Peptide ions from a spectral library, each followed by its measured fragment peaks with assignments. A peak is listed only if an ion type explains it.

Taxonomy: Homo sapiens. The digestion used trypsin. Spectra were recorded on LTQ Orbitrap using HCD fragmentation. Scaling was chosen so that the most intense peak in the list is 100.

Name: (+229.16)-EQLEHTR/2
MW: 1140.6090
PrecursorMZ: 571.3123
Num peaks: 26
110.07 100 imm. H
112.09 10 imm. R-NH3
158.09 17 y1-NH3
175.12 75 y1
230.17 49 cleaved tag
239.11 14 int. HT
249.10 6 int. EH-H2O
267.11 11 int. EH
276.17 11 y2
331.22 13 a1
359.21 23 b1
396.20 16 y3-NH3
413.23 32 y3
433.73 17 b5^2
459.28 12 a2
484.26 7 b6^2
487.27 43 b2
562.31 6 precursor-H2O^2
562.80 12 precursor-NH3^2
600.36 33 b3
655.35 8 y5
701.40 20 a4
729.40 79 b4
783.41 18 y6
838.46 8 a5
866.46 12 b5
Confidence in the match: 99%

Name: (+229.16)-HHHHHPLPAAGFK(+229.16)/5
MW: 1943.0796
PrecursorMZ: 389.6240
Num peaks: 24
110.07 30 imm. H
120.08 100 imm. F
141.10 7 int. PA-CO
169.10 7 int. PA
183.15 5 int. PL-CO
211.14 3 int. PL
230.17 24 cleaved tag
235.12 3 int. HP
240.13 3 int. PAA
247.13 2 int. HH-CO
275.13 3 int. HH
338.18 4 b6^3
375.87 6 b7^3
376.28 61 y1
458.24 33 b5^2
504.29 6 b2
506.76 6 b6^2
523.35 4 y2
563.30 21 b7^2
580.37 3 y3
641.35 7 b3
647.35 3 b9^2
778.41 8 b4
915.47 3 b5
Confidence in the match: 99%

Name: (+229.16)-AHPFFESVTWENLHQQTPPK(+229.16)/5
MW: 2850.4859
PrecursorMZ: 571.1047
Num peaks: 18
110.07 63 imm. H
120.08 30 imm. F
159.09 36 imm. W
217.14 13 int. PF-CO
230.17 60 cleaved tag
245.13 10 int. PF
285.70 15 y3^2
301.21 8 b1
341.70 14 b4^2
376.28 100 y1
415.23 12 b5^2
438.27 38 b2
473.33 65 y2
479.75 11 b6^2
514.26 24 b7-H2O^2
523.27 12 b7^2
671.43 9 y4
682.39 8 b4
Confidence in the match: 99%

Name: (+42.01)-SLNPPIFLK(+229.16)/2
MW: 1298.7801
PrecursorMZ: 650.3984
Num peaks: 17
120.08 99 imm. F
183.15 50 int. PI-CO
195.11 10 int. PP
211.14 30 int. PI
225.12 42 b2-H2O
228.13 27 int. LN
230.17 73 cleaved tag
243.13 8 b2
308.20 9 int. PPI
376.28 74 y1
455.27 13 int. PPIF
472.31 25 y6^2
489.36 56 y2
636.43 100 y3
749.52 30 y4
846.57 64 y5
943.62 19 y6
Confidence in the match: 99%

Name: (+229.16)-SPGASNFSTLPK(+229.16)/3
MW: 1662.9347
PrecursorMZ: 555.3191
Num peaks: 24
120.08 72 imm. F
202.08 4 int. SN
230.17 32 cleaved tag
237.17 13 y2^2
289.21 4 a1
317.20 16 b1
376.28 30 y1
471.28 18 b3
473.33 100 y2
514.32 7 a4
542.31 28 b4
586.41 4 y3
601.35 3 a5
611.34 9 b5-H2O
629.35 17 b5
687.46 4 y4
715.40 7 a6
725.38 5 b6-H2O
743.39 43 b6
774.50 3 y5
862.46 4 a7
890.46 3 b7
959.48 3 b8-H2O
1060.52 4 b9-H2O
Confidence in the match: 99%

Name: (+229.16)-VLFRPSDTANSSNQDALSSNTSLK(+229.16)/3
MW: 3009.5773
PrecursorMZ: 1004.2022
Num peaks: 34
202.08 7 int. NS
230.17 87 cleaved tag
301.24 19 a1
329.24 29 b1
376.28 80 y1
442.32 21 b2
489.36 36 y2
522.81 45 b7^2
576.39 49 y3
589.39 9 b3
665.87 13 b10^2
677.44 29 y4
709.39 9 b11^2
728.47 20 b4-NH3
745.49 10 b4
752.90 9 b12^2
791.48 23 y5
809.92 23 b13^2
865.44 7 b14-NH3^2
873.95 14 b14^2
878.52 36 y6
922.95 35 b15-NH3^2
931.47 100 b15^2
947.53 8 y7-H2O
948.52 9 y7-NH3
958.47 8 b16-NH3^2
965.55 65 y7
966.98 25 b16^2
1023.53 7 b17^2
1044.61 27 b7
1078.63 20 y8
1149.67 19 y9
1264.69 10 y10
1330.72 8 b10
Confidence in the match: 99%